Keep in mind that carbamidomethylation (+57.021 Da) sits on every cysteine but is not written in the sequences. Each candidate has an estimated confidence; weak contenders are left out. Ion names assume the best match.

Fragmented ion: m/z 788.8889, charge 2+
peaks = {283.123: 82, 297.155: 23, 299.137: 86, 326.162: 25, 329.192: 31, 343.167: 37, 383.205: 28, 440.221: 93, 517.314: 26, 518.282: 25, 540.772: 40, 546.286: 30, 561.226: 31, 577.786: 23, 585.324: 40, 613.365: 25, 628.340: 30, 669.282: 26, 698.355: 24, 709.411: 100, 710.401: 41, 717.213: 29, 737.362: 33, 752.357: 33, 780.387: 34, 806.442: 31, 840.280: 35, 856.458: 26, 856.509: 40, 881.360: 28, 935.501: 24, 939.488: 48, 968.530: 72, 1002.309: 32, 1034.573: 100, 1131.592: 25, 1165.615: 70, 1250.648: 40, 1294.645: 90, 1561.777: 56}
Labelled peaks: 299.137 (a2+), 383.205 (int(RPE)), 440.221 (b3+), 698.355 (b11++), 709.411 (b5+), 780.387 (parent-NH3++), 935.501 (b7+), 1034.573 (b8+), 1165.615 (b9+), 1250.648 (y10+), 1294.645 (b10+)
Top candidate: YYILRPEVMETY - almost certain, 99%
Mods: none
Elemental formula: C74H109N15O21S
Explained intensity: 40%
Bond coverage: 8 of 11
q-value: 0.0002
Source protein: Mannosyl-oligosaccharide 1,2-alpha-mannosidase IA (MAN1A1, P33908)
Taxon: Homo sapiens
Observed mass: 1575.763 Da
Termini: one end was not made by the enzyme
Order not shown by the fragments: L4-R5, P6-E7

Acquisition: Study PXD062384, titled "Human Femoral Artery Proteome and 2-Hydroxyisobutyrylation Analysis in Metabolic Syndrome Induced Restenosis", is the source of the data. The sample comes from Homo sapiens. Cleaved with trypsin. Instrument = timsTOF Pro. Fragment peaks have been charge-reduced to 1+ wherever their charge could be determined.